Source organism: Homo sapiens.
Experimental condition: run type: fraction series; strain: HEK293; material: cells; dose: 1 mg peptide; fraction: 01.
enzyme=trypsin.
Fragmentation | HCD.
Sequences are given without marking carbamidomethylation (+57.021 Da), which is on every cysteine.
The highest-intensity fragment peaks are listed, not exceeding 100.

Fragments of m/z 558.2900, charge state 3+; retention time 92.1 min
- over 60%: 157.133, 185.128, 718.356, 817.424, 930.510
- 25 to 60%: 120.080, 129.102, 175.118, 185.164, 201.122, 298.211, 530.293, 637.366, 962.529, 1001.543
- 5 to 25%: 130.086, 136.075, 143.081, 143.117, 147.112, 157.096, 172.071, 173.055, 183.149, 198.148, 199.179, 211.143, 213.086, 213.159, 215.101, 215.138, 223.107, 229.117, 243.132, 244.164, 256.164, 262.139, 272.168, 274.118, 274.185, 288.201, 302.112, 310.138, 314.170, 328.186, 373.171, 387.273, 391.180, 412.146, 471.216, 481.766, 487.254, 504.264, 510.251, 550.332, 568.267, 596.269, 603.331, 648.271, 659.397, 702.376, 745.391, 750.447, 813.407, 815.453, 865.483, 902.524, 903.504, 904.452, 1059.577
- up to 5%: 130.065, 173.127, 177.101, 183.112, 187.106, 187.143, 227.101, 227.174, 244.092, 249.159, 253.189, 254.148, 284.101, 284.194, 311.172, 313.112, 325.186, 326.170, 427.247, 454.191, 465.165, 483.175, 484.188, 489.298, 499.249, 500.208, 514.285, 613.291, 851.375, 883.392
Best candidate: (carb)-SLADELALVDVLEDK - firm
Calculated monoisotopic mass: 1671.8567 Da | Cleavages seen: 9 of 14 | Neutral mass: 1671.848 Da | Order taken from the database: S1-L6
Marked peaks: 718.356 (y6+), 930.510 (y8+), 817.424 (y7+), 1001.543 (y9+), 298.211 (internal LAL), 129.102 (y1-H2O+), 504.264 (y4+), 603.331 (y5+), 147.112 (y1+), 391.180 (y3+), 262.139 (y2+), 328.186 (internal LVD), 373.171 (y3-H2O+), 130.086 (y1-NH3+), 314.170 (internal ELA), 284.194 (internal ALV)